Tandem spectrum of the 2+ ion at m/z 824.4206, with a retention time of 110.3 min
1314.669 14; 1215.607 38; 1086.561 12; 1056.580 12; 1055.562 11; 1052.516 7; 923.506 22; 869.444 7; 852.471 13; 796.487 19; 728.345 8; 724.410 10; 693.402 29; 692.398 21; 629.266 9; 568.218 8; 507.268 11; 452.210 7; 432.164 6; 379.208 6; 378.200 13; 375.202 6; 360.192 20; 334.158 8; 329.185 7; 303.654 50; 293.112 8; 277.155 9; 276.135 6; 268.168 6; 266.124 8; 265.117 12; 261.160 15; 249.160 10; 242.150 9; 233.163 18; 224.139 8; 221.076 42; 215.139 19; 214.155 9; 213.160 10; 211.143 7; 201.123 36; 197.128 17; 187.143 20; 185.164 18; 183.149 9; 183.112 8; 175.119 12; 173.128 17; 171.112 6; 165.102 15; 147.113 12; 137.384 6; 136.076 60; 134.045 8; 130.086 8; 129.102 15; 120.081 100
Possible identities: {"LFNLVHQAYEVLSD": "99%"}
Error: -2.3 ppm
Intensity explained: 39%
Backbone bonds with an ion: 10 of 13
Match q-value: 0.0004
Protein: DnaJ homolog subfamily C member 11 (DNAJC11, Q9NVH1)
Protein positions: 58-71
Precursor neutral mass: 1646.827 Da
Termini: one end was not made by the enzyme
Stretches of unproven order: L1-F2, L4-H6
Peaks accounted for: 120.081 (immonium F), 134.045 (y1), 136.076 (immonium Y), 221.076 (y2), 233.163 (a2), 261.160 (b2), 334.158 (y3), 375.202 (b3), 724.410 (b6), 852.471 (b7), 923.506 (b8), 1086.561 (b9), 1215.607 (b10), 1314.669 (b11)

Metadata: The study covers Caenorhabditis elegans and Homo sapiens. Enzyme: trypsin. The instrument was Q Exactive HF, and the fragmentation method was HCD.